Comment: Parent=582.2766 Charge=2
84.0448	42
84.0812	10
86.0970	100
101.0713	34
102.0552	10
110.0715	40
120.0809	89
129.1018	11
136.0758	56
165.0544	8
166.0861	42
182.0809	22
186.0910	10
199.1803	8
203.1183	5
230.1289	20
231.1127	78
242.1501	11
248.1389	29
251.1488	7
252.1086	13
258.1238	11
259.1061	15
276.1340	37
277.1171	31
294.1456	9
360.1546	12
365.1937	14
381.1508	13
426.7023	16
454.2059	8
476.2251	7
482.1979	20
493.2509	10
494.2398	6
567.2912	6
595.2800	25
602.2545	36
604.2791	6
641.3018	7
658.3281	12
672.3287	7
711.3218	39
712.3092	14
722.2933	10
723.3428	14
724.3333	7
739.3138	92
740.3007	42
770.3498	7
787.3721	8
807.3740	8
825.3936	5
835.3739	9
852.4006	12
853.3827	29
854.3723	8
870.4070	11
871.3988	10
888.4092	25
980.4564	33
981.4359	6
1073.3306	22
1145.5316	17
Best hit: QFTENHLQF
Confidence in the match: very high
Alternative assignments: none found
PTMs: none | Formula: C53H74N14O16 | Mass error: -1.8 ppm | Organism: Homo sapiens | Neutral mass: 1162.539 Da
Fragment assignments: 86.0970 (imm L/I), 739.3138 (b6-H2O), 120.0809 (imm F), 166.0861 (y1), 740.3007 (b6-NH3), 84.0448 (imm E-H2O), 110.0715 (imm H), 276.1340 (b2), 602.2545 (b5-H2O), 101.0713 (a1), 980.4564 (b8-H2O), 277.1171 (y2-NH3), 853.3827 (b7-NH3), 248.1389 (a2), 888.4092 (y7), 482.1979 (int. TENH), 426.7023 (b7-H2O++), 259.1061 (b2-NH3), 365.1937 (int. NHL), 252.1086 (int. NH), 381.1508 (int. ENH), 852.4006 (b7-H2O), 360.1546 (b3-NH3), 658.3281 (y5), 242.1501 (int. LQ), 870.4070 (b7), 258.1238 (b2-H2O), 102.0552 (imm E), 493.2509 (int. NHLQ), 871.3988 (y7-NH3), 294.1456 (y2), 787.3721 (y6), 251.1488 (int. HL), 770.3498 (y6-NH3), 641.3018 (y5-NH3), 981.4359 (b8-NH3)

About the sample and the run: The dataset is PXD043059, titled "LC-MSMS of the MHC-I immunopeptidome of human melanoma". The sample comes from Homo sapiens. Experimental condition: extract: MHC class I immunoprecipitated peptides. Enzyme field: none; sample not digested. Tandem mass spectra were obtained on orbitrap.